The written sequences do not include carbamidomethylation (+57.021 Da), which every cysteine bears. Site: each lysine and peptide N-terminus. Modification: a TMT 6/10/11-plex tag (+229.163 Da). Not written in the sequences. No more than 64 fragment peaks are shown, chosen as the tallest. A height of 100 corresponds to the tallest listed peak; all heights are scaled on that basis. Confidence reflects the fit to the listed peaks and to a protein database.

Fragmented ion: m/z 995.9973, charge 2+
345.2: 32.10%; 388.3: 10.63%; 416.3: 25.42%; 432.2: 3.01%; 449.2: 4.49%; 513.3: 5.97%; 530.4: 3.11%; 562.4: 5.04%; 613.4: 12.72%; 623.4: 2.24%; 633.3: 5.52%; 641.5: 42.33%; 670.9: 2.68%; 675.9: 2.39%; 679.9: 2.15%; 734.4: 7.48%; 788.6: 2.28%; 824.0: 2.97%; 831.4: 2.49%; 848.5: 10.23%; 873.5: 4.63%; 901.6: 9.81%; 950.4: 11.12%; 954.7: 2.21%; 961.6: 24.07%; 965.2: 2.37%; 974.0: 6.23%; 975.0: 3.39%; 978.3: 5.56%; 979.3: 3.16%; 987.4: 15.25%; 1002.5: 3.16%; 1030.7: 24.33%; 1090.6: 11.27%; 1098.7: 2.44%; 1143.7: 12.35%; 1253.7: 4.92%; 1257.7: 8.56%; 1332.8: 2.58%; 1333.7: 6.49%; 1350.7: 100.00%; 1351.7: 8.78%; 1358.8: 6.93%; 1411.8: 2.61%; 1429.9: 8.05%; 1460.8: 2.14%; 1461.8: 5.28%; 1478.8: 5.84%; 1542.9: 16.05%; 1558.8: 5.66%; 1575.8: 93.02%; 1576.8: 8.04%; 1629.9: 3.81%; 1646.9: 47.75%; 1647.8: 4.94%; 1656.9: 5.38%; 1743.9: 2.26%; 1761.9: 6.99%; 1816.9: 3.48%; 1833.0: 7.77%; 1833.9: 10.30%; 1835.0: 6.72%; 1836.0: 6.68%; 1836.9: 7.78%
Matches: {"DAPQPYELNTAINCR": "confident"}
PTMs: only the fixed ones; Calculated mass: 1989.9781 Da; Intensity explained: 87%; Backbone bonds with an ion: 14 of 14; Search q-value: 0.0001; Precursor neutral mass: 1989.980 Da; Stretches of unproven order: none
Explained peaks:
1350.7: y11
1575.8: y13
1646.9: y14
641.5: b4
345.2: b1
416.3: b2
1030.7: b7
961.6: y8
1542.9: b12
987.4: p-H2O++
613.4: a4
1143.7: b8
1090.6: y9
388.3: a2
848.5: y7
901.6: b6
1351.7: y11 M+1
1257.7: b9
1429.9: b11
1576.8: y13 M+1
734.4: y6
1358.8: b10
1333.7: y11-NH3
513.3: b3
1478.8: y12
1558.8: y13-NH3
633.3: y5
1656.9: b13
1461.8: y12-NH3
562.4: y4
1647.8: y14 M+1
1253.7: y10
873.5: a6
449.2: y3
1629.9: y14-NH3
1816.9: b14
1002.5: a7
432.2: y3-NH3
824.0: y14++
1411.8: b11-H2O
1332.8: y11-H2O
831.4: y7-NH3
675.9: y11++
788.6: y13++
623.4: b4-H2O
1460.8: y12-H2O

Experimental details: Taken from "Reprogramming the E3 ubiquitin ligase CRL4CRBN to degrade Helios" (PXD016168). Source species: Homo sapiens. Recorded for this sample: run type: fraction series; strain: Jurkat; material: cells; health: T-cell acute lymphoblastic leukemia cell line; time: 4 hours; tmt channels: vehicle (DMSO) x3, ALV1 1 µM, ALV2 1 µM; fraction: 17. Proteins were digested with trypsin. The instrument was Orbitrap Fusion Lumos, and the fragmentation method was CID. MS2 resolution: low (0.5 m/z tolerance).